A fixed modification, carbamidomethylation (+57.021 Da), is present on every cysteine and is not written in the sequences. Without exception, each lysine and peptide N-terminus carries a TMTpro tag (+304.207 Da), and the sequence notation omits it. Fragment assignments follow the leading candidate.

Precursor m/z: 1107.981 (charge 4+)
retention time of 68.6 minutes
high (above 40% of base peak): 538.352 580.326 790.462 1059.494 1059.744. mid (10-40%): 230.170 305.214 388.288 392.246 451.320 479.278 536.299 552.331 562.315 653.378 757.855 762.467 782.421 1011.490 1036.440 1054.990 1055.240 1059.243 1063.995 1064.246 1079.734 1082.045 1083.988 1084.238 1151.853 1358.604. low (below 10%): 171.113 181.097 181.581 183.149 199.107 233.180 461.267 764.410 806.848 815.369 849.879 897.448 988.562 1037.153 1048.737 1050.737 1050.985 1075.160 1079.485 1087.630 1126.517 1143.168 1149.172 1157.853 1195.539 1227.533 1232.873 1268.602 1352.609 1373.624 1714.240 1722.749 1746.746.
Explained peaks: {"y1 +K": 451.320, "y2 +S": 538.352, "y3 +D": 653.378, "y4 +E": 782.421, "y5 +D": 897.448, "y6 +N": 1011.490, "y7 +D": 1126.517, "y10^2 +RYS(+79.97)": 806.848, "b1 +S": 392.246, "b2 +S": 479.278, "b3 +T": 580.326, "b5 +PL": 790.462, "b7 +PT": 988.562, "b8 +V": 1087.630, "y4-H2O": 764.410, "y8-H3PO4": 1195.539, "y9-H3PO4": 1358.604, "y10-H3PO4^2": 757.855, "y11-H3PO4^2": 815.369, "b2-H2O": 461.267, "b3-H2O": 562.315, "a3": 552.331, "a5": 762.467, "internal-TP-CO": 171.113, "internal-TP-H2O": 181.097, "internal-TP": 199.107, "tag ion": 305.214}
Suggested sequence: SSTPLPTVS(+79.97)SSAENTRQNGSNDSDRYS(+79.97)DNDEDSK
Reliability: unlikely
Could also be: SSTPLPTVSS(+79.97)SAENTRQNGSNDSDRYS(+79.97)DNDEDSK, unlikely; SSTPLPTVSSS(+79.97)AENTRQNGSNDSDRYS(+79.97)DNDEDSK, unlikely; SSTPLPTVSSSAENTRQNGSNDS(+79.97)DRYS(+79.97)DNDEDSK, unlikely

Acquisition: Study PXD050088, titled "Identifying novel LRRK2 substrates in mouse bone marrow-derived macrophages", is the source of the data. The sample analysed here came from Mus musculus. The sample: material: bone marrow-derived macrophages. Protein cleavage by trypsin. Instrument used: Orbitrap Eclipse. Fragmentation used: HCD.